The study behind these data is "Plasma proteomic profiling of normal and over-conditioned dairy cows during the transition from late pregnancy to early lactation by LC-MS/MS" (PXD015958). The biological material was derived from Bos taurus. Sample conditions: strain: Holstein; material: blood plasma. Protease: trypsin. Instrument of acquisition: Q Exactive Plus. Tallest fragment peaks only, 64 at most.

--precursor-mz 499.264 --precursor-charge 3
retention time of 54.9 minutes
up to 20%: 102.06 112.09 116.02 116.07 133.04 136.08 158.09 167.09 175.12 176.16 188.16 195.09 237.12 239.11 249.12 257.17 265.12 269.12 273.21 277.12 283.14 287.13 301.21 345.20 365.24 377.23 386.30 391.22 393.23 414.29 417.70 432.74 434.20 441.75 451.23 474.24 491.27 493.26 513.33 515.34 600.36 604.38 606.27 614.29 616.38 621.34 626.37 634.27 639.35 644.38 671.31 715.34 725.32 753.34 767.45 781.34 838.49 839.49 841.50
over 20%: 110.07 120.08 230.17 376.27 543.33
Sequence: [TMT6plex]-ALETHTYFER, probability 99%
Modified residues: a TMT 6/10/11-plex tag on the N-terminus; Molecular formula: C65[13C]4H103N16[15N]O20; Share of listed intensity explained: 72%; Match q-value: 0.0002
Peak identities:
102.06	imm E
110.07	imm H
112.09	imm R-NH3
120.08	imm F
136.08	imm Y
158.09	y1-NH3
175.12	y1
230.17	tag ion
237.12	int(TY-CO)
239.11	int(TH)
249.12	int(FE-CO)
265.12	int(TY)
273.21	a1
277.12	int(FE)
287.13	y2-NH3
301.21	b1
386.30	a2
391.22	b5^2
414.29	b2
417.70	y6-H2O^2
432.74	b6-H2O^2
434.20	y3-NH3
441.75	b6^2
451.23	y3
493.26	prec-H2O^3
515.34	a3
543.33	b3
614.29	y4
616.38	a4
626.37	b4-H2O
644.38	b4
715.34	y5